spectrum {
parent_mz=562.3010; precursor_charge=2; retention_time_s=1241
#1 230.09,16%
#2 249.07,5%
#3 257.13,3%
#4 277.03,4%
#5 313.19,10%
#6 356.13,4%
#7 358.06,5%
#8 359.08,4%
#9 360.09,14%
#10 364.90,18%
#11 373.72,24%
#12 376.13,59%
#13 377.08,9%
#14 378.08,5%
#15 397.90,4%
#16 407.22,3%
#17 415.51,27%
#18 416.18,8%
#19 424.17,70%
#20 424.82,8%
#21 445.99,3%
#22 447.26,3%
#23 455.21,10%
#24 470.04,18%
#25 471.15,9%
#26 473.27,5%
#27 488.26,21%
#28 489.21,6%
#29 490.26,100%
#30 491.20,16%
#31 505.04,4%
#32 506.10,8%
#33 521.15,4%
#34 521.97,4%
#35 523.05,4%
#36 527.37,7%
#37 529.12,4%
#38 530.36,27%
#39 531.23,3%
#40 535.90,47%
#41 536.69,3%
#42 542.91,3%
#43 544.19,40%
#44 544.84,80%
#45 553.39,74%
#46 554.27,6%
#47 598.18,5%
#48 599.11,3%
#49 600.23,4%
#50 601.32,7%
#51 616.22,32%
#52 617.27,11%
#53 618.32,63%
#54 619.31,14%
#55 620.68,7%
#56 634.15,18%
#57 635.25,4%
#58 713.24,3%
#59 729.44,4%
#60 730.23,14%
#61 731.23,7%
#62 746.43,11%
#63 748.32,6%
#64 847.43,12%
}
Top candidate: EFTQQNK(tmt) - 98%
Chemical formula: C46[13C]4H79N12[15N]O16 | Theoretical neutral mass: 1122.5872 Da | Matched intensity: 58% | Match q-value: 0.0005 | Protein match: Acetyl-CoA carboxylase 1 (ACACA, Q13085) | Observed mass: 1122.587 Da | Residues the ladder does not order: E1-F2
Peaks accounted for:
- 376.13: y1
- 490.26: y2
- 618.32: y3
- 746.43: y4
- 373.72: y4++
- 847.43: y5
- 424.17: y5++
- 277.03: b2
- 506.10: b4
- 634.15: b5
- 748.32: b6
- 473.27: y2-NH3
- 601.32: y3-NH3
- 729.44: y4-NH3
- 360.09: b3-H2O
- 488.26: b4-H2O
- 616.22: b5-H2O
- 730.23: b6-H2O
- 249.07: a2
- 553.39: parent-H2O++
- 377.08: y1 13C
- 491.20: y2 13C
- 617.27: b5-H2O 13C
- 619.31: y3 13C
- 635.25: b5 13C

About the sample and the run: Taxon: Homo sapiens. Experimental condition: strain: SH-SY5Y; material: cell lysate; extract: streptavidin enrichment of probe-labelled proteins. Digestion protease: trypsin. The measurements used Orbitrap Fusion Lumos as the mass spectrometer and CID for fragmentation. Fragment masses are of low resolution, good to about 0.5 m/z.